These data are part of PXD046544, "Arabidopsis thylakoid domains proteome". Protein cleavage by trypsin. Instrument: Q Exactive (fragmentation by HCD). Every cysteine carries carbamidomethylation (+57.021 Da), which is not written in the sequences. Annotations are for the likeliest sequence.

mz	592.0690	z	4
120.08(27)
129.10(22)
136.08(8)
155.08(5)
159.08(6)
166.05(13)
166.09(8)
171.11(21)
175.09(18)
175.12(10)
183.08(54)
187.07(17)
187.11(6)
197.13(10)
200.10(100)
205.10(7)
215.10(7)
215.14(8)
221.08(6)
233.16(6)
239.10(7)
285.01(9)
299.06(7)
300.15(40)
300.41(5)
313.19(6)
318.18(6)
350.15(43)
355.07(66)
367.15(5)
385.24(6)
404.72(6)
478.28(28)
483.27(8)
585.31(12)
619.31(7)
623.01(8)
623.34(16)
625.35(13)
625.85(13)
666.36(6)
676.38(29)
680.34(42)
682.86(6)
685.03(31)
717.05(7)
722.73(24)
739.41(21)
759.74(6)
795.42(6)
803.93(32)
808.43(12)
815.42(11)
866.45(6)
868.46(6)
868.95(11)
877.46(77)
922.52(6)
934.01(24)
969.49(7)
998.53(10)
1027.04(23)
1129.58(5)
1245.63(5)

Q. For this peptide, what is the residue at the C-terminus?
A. The residue is arginine (R).

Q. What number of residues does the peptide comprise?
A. The peptide has 21 residues.

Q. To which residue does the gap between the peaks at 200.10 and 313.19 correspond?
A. Spacing 113.09 -> leucine or isoleucine (L/I), residue mass 113.08.

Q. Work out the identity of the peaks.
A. y1+ (175.12), y4+ (478.28), y6+ (680.34), y7+ (808.43), y7++ (404.72), y11++ (625.35), y12++ (682.86), y13++ (739.41), y14++ (803.93), y15++ (877.46), y15+++ (585.31), y16++ (934.01), y16+++ (623.01), y17++ (998.53), y18++ (1027.04), y18+++ (685.03), y19+++ (722.73), b2+ (200.10), b3+ (313.19), y14-NH3++ (795.42), y15-H2O++ (868.46), y15-NH3++ (868.95), b2-NH3+ (183.08), int. GE-CO (159.08), int. LG (171.11), int. GE (187.07), int. TL-H2O (197.13), int. TL (215.14), int. LGE (300.15), F immonium (120.08), y16+++ isotope (623.34), y11++ isotope (625.85)

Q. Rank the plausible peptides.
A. AQLGEIFELDRATLKSDGVFR
Match confidence: 0.99